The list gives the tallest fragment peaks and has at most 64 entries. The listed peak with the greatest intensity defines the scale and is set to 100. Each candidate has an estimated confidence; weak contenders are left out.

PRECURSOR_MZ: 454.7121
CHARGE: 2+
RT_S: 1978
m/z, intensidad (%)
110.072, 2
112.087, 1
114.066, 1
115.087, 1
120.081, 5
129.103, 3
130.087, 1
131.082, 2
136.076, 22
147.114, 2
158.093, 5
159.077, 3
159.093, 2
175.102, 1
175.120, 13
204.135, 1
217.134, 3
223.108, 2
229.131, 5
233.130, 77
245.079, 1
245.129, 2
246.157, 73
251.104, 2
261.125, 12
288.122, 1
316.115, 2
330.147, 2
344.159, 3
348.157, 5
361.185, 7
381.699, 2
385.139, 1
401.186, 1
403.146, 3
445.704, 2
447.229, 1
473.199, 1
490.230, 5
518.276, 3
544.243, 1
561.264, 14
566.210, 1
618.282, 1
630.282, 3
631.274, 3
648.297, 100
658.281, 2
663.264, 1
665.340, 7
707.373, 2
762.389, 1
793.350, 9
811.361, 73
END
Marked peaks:
mz,ion
175.120,y1
246.157,y2
361.185,y3
490.230,y4
561.264,y5
648.297,y6
811.361,y7
261.125,b2
348.157,b3
663.264,b6
158.093,y1-NH3
229.131,y2-NH3
344.159,y3-NH3
473.199,y4-NH3
544.243,y5-NH3
630.282,y6-H2O
631.274,y6-NH3
793.350,y7-H2O
330.147,b3-H2O
401.186,b4-H2O
233.130,a2
445.704,prec-H2O++
131.082,int. SA-CO
159.077,int. SA
223.108,int. YS-CO
245.079,int. ED
251.104,int. YS
288.122,int. SAE
316.115,int. AED
403.146,int. SAED
112.087,imm R-NH3
136.076,imm Y
Shortlist:
1. PYSAEDAR (prob. 99%)
Modifications: none
Monoisotopic mass: 907.4036 Da
Error: +6.7 ppm
Intensity explained: 91%
Bond coverage: 7 of 7
Source protein: Pyruvate dehydrogenase E1 component subunit beta, mitochondrial (PDB1, P32473)
Protein's organism: Saccharomyces cerevisiae
Neutral mass: 907.410 Da
Stretches of unproven order: none

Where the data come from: The sample originates from Saccharomyces cerevisiae. Experimental condition: material: mitochondria; genotype: wild type; method: Orbitrap Exploris 480, DDA positive mode. Proteins were digested with trypsin. Fragmentation mode: HCD.